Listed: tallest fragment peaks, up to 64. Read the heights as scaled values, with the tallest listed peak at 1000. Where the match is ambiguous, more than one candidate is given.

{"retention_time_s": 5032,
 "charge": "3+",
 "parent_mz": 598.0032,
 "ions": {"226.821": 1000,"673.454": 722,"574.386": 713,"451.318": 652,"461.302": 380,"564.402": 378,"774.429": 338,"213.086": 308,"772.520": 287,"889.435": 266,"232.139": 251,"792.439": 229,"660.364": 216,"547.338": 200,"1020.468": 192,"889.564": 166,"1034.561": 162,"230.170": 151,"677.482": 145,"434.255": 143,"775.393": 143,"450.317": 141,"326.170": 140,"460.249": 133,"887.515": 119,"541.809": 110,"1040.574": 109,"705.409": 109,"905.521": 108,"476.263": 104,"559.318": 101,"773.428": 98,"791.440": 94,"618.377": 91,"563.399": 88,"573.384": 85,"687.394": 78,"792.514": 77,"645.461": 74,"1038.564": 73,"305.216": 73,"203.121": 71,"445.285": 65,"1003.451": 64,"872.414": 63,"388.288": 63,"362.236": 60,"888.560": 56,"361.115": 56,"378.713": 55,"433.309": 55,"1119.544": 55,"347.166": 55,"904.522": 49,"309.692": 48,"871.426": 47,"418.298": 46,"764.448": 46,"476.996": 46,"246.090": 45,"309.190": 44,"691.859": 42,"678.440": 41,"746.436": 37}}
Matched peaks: y(2) = 232.14 | y(3) = 347.17 | y(4) = 460.25 | y(5) = 559.32 | y(6) = 660.36 | y(7) = 775.39 | y(8) = 889.44 | y(9) = 1020.47 | y(10) = 1119.54 | b(1) = 362.24 | b(2) = 461.30 | b(3) = 574.39 | b(4) = 673.45 | b(5) = 772.52 | y(8)-H2O = 871.43 | y(8)-NH3 = 872.41 | y(9)-NH3 = 1003.45 | a(2) = 433.31 | a(4) = 645.46 | int. MND = 361.12 | intact tag = 305.22
Possible sequences:
#1 [+304.2071]-GVLVVMNDTVLDGR [99%]
Calculated monoisotopic mass: 1790.9885 Da; Cleavages seen: 12 of 13; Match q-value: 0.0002; Order taken from the database: G13-R14

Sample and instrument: Proteolysis: trypsin. The measurements were made on Orbitrap Fusion Lumos.